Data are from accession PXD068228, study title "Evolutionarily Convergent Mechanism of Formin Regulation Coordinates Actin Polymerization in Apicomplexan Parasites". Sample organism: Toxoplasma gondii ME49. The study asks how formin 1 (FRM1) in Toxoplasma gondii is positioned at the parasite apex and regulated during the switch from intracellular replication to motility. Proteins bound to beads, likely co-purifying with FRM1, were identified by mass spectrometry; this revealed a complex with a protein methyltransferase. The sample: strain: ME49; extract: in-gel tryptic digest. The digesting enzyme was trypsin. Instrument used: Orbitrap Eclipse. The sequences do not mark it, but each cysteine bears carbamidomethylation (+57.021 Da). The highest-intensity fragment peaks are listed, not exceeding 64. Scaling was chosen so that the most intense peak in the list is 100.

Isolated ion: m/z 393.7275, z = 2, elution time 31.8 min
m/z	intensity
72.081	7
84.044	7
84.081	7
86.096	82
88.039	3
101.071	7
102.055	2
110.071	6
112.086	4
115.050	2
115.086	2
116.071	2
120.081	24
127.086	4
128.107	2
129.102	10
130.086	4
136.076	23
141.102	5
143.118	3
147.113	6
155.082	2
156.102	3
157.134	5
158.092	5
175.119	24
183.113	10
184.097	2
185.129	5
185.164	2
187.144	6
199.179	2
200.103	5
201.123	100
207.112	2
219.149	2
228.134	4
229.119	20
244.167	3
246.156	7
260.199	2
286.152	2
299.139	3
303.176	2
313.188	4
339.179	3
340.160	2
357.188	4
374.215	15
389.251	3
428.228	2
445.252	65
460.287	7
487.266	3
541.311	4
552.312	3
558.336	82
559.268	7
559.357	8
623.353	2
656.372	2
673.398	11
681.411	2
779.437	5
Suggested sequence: DLLAQAR, probability 0.99
Modifications: none
Elemental formula: C33H59N11O11
Calculated mass: 785.4396 Da
Precursor mass error: +1.1 ppm
Intensity explained: 68%
Backbone bonds with an ion: 5 of 6
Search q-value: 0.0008
Organism: Toxoplasma gondii
Measured neutral mass: 785.440 Da
Residues whose order the peaks leave open: D1-L2
Annotation: Q-NH3 immonium = 84.04; L/I immonium = 86.10; a1 = 88.04; Q immonium = 101.07; R-NH3 immonium = 112.09; int LA-CO = 157.13; y1-NH3 = 158.09; y1 = 175.12; int LA = 185.13; int AQ = 200.10; a2 = 201.12; b2 = 229.12; y2 = 246.16; int LAQ = 313.19; y3-NH3 = 357.19; y3 = 374.22; y4-NH3 = 428.23; y4 = 445.25; y5-NH3 = 541.31; y5 = 558.34